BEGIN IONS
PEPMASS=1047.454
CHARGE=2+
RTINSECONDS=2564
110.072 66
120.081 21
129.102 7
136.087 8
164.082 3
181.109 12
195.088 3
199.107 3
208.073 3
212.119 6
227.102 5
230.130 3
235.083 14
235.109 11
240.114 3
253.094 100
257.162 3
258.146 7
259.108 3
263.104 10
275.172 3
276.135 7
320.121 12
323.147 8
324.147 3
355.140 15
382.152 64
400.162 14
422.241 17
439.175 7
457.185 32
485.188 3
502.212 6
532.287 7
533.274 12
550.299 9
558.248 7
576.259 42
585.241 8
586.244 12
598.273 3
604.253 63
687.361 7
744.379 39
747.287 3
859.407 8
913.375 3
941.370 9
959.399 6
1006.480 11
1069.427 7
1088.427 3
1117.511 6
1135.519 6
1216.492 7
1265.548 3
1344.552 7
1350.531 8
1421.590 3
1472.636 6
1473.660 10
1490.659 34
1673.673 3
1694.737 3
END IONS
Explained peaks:
275.172 y2
422.241 y3
550.299 y4
687.361 y5
744.379 y6
859.407 y7
1006.480 y8
1135.519 y9
1490.659 y12
1694.737 y14
253.094 b2
400.162 b3
457.185 b4
604.253 b5
959.399 b8
1088.427 b9
1350.531 b11
129.102 y1-H2O
257.162 y2-H2O
258.146 y2-NH3
532.287 y4-H2O
533.274 y4-NH3
1117.511 y9-H2O
1472.636 y12-H2O
235.083 b2-H2O
382.152 b3-H2O
439.175 b4-H2O
586.244 b5-H2O
576.259 a5
195.088 internal GH
199.107 internal PE-CO
227.102 internal PE
235.109 internal DF-CO
263.104 internal DF
276.135 internal QF
323.147 internal GHQ
485.188 internal PEEE
747.287 internal PEEEFD
110.072 immonium H
120.081 immonium F
Putative peptide: HDFGFPEEEFDGHQFQK - 99%
Theoretical neutral mass: 2092.8915 Da
Matched intensity: 82%
Cleavages seen: 12 of 16
Protein: Interferon alpha-4 (IFNA4, P05014)
Protein positions: 57-73
Order not shown by the fragments: H1-D2, P6-E8, Q16-K17

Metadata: Sample organism: Homo sapiens. For digestion, trypsin was used. Ions fragmented via HCD.